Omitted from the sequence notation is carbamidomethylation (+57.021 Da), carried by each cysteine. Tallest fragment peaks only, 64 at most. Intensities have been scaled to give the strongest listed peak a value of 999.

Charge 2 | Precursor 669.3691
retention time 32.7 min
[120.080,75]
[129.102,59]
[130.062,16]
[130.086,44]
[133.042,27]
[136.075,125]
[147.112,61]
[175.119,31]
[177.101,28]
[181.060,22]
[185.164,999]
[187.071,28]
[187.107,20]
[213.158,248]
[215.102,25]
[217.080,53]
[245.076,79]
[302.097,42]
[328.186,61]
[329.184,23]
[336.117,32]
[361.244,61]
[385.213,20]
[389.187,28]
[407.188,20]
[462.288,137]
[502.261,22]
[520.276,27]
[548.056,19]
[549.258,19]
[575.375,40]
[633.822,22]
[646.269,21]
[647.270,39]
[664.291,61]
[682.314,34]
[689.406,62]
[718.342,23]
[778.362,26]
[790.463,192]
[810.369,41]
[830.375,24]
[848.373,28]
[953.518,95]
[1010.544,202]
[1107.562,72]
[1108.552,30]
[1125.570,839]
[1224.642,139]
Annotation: 185.16 a2; 1125.57 y10; 213.16 b2; 1010.54 y9; 790.46 y7; 1224.64 y11; 462.29 y4; 136.08 imm. Y; 953.52 y8; 1107.56 y10-H2O; 689.41 y6; 328.19 b3; 147.11 y1; 361.24 y3; 129.10 y1-H2O; 130.09 y1-NH3; 575.38 y5; 336.12 internal DGY; 1108.55 y10-NH3; 215.10 internal VD; 385.21 b4; 187.11 internal VD-CO
Top candidate: IVDGYTNITTLK
Probability: 0.99
Monoisotopic mass: 1336.7238 Da; Precursor mass error: -0.1 ppm; Bond coverage: 10 of 11; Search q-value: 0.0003; Order taken from the database: T10-L11

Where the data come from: The proteins were cleaved with trypsin. Instrument: Orbitrap Exploris 480 (fragmentation by HCD).